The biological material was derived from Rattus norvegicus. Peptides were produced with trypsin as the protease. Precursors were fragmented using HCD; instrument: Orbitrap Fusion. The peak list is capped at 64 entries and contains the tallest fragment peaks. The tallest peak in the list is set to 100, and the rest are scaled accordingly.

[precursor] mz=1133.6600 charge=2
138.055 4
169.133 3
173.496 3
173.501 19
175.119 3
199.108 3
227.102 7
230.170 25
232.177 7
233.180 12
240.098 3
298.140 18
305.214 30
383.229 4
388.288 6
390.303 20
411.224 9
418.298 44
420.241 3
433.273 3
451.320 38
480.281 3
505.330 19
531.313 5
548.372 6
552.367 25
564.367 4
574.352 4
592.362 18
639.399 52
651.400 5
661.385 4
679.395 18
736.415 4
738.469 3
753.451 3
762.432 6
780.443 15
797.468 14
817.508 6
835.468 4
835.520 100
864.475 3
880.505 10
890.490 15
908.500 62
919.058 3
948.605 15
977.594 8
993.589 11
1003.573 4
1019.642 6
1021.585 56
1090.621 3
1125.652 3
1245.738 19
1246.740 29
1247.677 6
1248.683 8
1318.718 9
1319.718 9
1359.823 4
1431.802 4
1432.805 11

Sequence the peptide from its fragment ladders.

Precursor neutral mass is 2265.305 Da (m/z 1133.6600, charge state 2+).

y series (read from the C-terminus; start 19.018, water plus a proton):
y1 451.320: +432.302 = K(+304.21)
y2 552.367: +101.047 = T
y3 639.399: +87.032 = S
y4 738.469: +99.070 = V
y5 835.520: +97.051 = P
y6 948.605: +113.085 = L/I
y7 1019.642: +71.037 = A
y9 1245.738: +226.096 = a gap, perhaps E + P
Taking the last y ion from MH+ leaves 1020.57 = a gap, left open

b series, read from the N-terminus, beginning at a proton (1.007):
b1 418.298: +417.291 = L/I with the terminal +304.21
b2 505.330: +87.032 = S
b3 592.362: +87.032 = S
b4 679.395: +87.033 = S
b5 780.443: +101.048 = T
b6 908.500: +128.057 = Q
b7 1021.585: +113.085 = L/I
b9 1247.677: +226.092 = a gap, perhaps E + P
b10 1318.718: +71.041 = A
b11 1431.802: +113.084 = L/I

Together the steps give (tmtpro)-LSSSTQL[226.092]ALPVSTK(tmtpro), with each open stretch written as its mass. Any L could be I.

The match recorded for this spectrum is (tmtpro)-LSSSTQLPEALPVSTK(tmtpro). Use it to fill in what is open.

The gap of 226.092 is PE, calculated 226.095.
The peptide's calculated mass is 2265.308 Da.

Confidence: 99%
Identified fragments:
451.320 y1
552.367 y2
639.399 y3
738.469 y4
835.520 y5
948.605 y6
1019.642 y7
1245.738 y9
418.298 b1
505.330 b2
592.362 b3
679.395 b4
780.443 b5
908.500 b6
1021.585 b7
1247.677 b9
1318.718 b10
1431.802 b11
817.508 y5-H2O
574.352 b3-H2O
661.385 b4-H2O
762.432 b5-H2O
890.490 b6-H2O
1003.573 b7-H2O
390.303 a1
564.367 a3
651.400 a4
880.505 a6
993.589 a7
199.108 int. PE-CO
227.102 int. PE
298.140 int. PEA
411.224 int. LPEA
305.214 tag ion
1246.740 y9 13C
1248.683 b9 13C
1319.718 b10 13C